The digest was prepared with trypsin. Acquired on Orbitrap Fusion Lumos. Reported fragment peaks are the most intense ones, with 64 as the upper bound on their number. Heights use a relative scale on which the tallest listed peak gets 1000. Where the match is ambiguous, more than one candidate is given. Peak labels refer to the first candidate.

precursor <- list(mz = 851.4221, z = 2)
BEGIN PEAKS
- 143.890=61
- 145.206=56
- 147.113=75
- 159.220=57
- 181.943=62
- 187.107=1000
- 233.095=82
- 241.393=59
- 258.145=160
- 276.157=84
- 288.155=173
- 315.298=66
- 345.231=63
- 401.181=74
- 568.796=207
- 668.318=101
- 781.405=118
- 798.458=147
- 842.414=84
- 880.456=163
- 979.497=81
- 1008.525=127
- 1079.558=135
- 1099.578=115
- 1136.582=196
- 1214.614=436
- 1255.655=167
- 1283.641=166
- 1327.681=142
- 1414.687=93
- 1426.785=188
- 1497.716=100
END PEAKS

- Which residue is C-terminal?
  A (alanine).

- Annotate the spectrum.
  y_2 +PA 187.107, y_3 +T 288.155, b_6 668.318, b_7 +L 781.405, b_8 +V 880.456, b_9 +Q 1008.525, b_10 +A 1079.558, b_11 +G 1136.582, b_11(2+) 568.796, b_12 +F 1283.641, b_13 +M 1414.687, y_4-18 401.181, b_14-18 1497.716, a_12 1255.655, prec-18(2+) 842.414, internal-MT 233.095

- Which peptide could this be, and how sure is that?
  FPSAQHLVQAGFMTPA (high)